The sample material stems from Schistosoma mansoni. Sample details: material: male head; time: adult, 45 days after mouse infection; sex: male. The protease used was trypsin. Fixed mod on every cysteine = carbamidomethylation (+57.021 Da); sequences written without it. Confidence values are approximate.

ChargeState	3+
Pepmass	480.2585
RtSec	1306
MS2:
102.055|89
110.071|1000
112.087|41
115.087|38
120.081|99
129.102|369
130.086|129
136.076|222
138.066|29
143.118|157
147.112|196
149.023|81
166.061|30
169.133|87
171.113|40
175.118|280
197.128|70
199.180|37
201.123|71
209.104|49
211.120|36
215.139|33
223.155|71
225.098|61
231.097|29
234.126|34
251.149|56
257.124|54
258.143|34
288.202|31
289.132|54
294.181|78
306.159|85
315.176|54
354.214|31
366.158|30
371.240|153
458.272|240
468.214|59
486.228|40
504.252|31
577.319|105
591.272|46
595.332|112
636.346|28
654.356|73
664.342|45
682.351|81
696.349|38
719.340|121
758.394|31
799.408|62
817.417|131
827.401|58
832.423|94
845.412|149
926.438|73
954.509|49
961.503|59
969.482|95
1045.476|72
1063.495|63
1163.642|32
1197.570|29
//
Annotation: 110.07 (Imm-H), 112.09 (Imm-R-NH3), 175.12 (y1), 366.16 (int. PMH), 504.25 (y4), 719.34 (y6), 832.42 (y7), 969.48 (y8), 1197.57 (y10)
Candidates, best first:
#1 KLPMHLQSSQNR - 99%
Bond coverage: 6 of 11 | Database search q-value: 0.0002 | Protein: dihydropyrimidinase (G4VES1) | Position in protein: 12-23